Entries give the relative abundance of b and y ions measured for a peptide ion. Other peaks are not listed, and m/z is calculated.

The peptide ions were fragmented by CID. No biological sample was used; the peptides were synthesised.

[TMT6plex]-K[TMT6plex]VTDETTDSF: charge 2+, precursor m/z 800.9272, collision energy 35
516.310(0.08) b5(2+)
566.834(0.06) b6(2+)
587.428(0.03) b1
617.358(0.05) b7(2+)
674.872(1.00) b8(2+)
686.497(0.02) b2
718.388(0.24) b9(2+)
902.571(0.05) b4
1031.614(0.03) b5
1132.661(0.02) b6

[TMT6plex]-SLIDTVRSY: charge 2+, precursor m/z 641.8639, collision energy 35
269.113(0.02) y2
317.202(0.08) b1
370.682(0.01) y6(2+)
425.214(0.02) y3
430.286(0.12) b2
507.811(0.34) b7(2+)
524.283(0.03) y4
543.370(0.15) b3
551.327(0.11) b8(2+)
625.330(0.91) y5
658.397(1.00) b4
740.357(0.09) y6
759.445(0.13) b5
853.441(0.08) y7
858.513(0.10) b6
966.525(0.08) y8

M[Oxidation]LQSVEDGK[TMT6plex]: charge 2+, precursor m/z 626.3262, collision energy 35
261.127(0.12) b2
376.276(0.16) y1
389.185(0.24) b3
432.237(0.02) y6(2+)
433.297(0.27) y2
476.217(0.10) b4
496.267(0.16) y7(2+)
548.324(0.35) y3
552.809(0.03) y8(2+)
575.286(0.31) b5
677.367(1.00) y4
704.328(0.12) b6
776.435(0.16) y5
819.355(0.12) b7
863.467(0.41) y6
876.377(0.04) b8
991.526(0.14) y7